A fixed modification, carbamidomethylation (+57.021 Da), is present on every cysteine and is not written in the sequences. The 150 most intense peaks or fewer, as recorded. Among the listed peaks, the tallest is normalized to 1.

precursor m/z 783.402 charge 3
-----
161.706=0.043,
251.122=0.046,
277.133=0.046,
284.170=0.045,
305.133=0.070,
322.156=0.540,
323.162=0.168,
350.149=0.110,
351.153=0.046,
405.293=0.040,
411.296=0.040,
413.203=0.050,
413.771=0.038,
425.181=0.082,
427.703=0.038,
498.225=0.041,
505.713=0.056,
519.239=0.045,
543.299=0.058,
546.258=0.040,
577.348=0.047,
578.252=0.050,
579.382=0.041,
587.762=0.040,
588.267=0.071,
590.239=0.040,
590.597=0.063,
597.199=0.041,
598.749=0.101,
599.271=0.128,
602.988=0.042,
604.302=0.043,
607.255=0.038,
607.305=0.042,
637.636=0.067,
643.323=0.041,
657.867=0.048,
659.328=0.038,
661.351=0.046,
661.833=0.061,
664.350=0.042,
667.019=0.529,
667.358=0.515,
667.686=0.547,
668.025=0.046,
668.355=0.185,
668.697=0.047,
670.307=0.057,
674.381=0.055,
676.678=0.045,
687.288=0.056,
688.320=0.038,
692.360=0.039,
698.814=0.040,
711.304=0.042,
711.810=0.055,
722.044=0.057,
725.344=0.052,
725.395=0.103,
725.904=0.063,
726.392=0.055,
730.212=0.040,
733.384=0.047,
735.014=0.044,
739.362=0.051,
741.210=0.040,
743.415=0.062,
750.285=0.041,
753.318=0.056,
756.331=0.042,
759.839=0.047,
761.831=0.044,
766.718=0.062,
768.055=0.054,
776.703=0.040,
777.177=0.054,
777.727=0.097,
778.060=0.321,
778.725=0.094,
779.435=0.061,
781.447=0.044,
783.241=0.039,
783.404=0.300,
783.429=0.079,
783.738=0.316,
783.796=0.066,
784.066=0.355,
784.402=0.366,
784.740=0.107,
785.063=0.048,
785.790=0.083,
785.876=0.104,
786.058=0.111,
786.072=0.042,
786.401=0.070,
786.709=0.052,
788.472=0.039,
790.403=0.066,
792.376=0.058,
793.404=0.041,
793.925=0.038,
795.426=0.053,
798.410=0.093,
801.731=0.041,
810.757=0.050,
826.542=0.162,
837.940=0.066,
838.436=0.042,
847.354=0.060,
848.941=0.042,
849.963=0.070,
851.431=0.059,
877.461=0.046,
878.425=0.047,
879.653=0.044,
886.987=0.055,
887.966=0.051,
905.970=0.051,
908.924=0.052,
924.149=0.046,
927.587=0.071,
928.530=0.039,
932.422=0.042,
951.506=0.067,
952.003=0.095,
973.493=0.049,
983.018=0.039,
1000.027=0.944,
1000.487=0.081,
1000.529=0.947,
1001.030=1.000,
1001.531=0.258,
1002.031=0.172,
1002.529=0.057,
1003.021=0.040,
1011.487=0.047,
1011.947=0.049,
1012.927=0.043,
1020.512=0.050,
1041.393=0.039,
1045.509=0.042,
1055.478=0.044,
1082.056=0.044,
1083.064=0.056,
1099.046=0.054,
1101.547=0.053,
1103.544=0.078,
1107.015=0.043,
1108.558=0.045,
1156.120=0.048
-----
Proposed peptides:
#1 WYPEVSHHCPQTPIVLVGTK	fairly confident, 90%
PTMs: only the fixed ones; Monoisotopic mass: 2347.1783 Da; Matched intensity: 54%; Backbone bonds with an ion: 9 of 19
Marked peaks: [(826.542, "y8"), (413.771, "y8^2"), (927.587, "y9"), (725.395, "y13^2"), (793.925, "y14^2"), (886.987, "y16^2"), (951.506, "y17^2"), (1000.027, "y18^2"), (667.019, "y18^3"), (350.149, "b2"), (598.749, "b9^2"), (711.304, "b11^2"), (761.831, "b12^2"), (1101.547, "b19^2"), (753.318, "b12-NH3^2"), (322.156, "a2"), (777.727, "p-NH3^3"), (783.404, "p^3"), (413.203, "internal PEVS"), (323.162, "a2+i"), (351.153, "b2+i"), (667.358, "y18^3+i"), (667.686, "y18^3+2i"), (668.025, "y18^3+3i"), (711.810, "b11^2+i"), (783.738, "p^3+i"), (784.066, "p^3+2i"), (784.402, "p^3+3i"), (952.003, "y17^2+i"), (1000.529, "y18^2+i"), (1001.030, "y18^2+2i"), (1001.531, "y18^2+3i")]

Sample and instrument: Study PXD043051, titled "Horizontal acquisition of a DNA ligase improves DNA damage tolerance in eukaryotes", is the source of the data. Sampled organism(s): Adineta vaga. Recorded for this sample: material: whole animal soluble protein extract. Enzyme: trypsin. Measurements were performed with timsTOF Pro as the instrument.